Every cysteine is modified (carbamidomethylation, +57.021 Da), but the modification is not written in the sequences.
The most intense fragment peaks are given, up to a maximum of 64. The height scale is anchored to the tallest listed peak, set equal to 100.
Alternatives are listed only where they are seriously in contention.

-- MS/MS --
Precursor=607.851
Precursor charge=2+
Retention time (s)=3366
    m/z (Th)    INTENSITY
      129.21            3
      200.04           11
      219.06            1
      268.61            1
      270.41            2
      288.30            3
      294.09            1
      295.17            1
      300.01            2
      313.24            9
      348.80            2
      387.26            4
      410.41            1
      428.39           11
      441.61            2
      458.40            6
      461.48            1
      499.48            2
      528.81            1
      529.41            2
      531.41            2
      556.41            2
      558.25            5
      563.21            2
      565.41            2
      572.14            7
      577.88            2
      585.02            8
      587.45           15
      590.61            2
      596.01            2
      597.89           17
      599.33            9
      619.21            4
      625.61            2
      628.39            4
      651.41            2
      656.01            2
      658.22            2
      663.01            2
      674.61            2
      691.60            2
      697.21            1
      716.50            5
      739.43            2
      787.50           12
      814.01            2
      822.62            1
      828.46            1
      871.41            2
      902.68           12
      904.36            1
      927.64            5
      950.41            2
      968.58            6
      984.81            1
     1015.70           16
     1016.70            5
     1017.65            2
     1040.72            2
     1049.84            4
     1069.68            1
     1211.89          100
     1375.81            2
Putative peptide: AKIDAEEAVIR - confident, 99%
Matched intensity: 35%
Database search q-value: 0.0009
Protein: Acetyl-CoA decarbonylase/synthase complex, subunit delta (cdhD, A0A975B9A4)
Residues: 458-468
Taxon: Desulfonema limicola
Ions assigned: y2 = 288.30; y3 = 387.26; y4 = 458.40; y5 = 587.45; y6 = 716.50; y7 = 787.50; y8 = 902.68; y9 = 1015.70; b2 = 200.04; b3 = 313.24; b4 = 428.39; b5 = 499.48; b6 = 628.39; b9 = 927.64; b10 = 1040.72; y9 13C = 1016.70

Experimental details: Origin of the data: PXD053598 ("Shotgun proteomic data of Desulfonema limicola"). The sample analysed here came from Desulfonema limicola str. Jadebusen. Proteogenomic study of substrate-dependent catabolic and regulatory networks in the sulfate-reducing family Desulfobacteraceae. This dataset covers shotgun proteomes (soluble fraction) of Desulfonema limicola grown anaerobically with different organic substrates, here butyrate and a fatty acid mix, in biological replicates. Recorded for this sample: strain: Jadebusen; material: cells; extract: whole-cell urea/thiourea lysate, tryptic in-solution digest (shotgun). Digestion protease: trypsin. Analysis was carried out on Bruker Daltonics amaZon series. The fragment scans are low resolution (about ±0.5 m/z).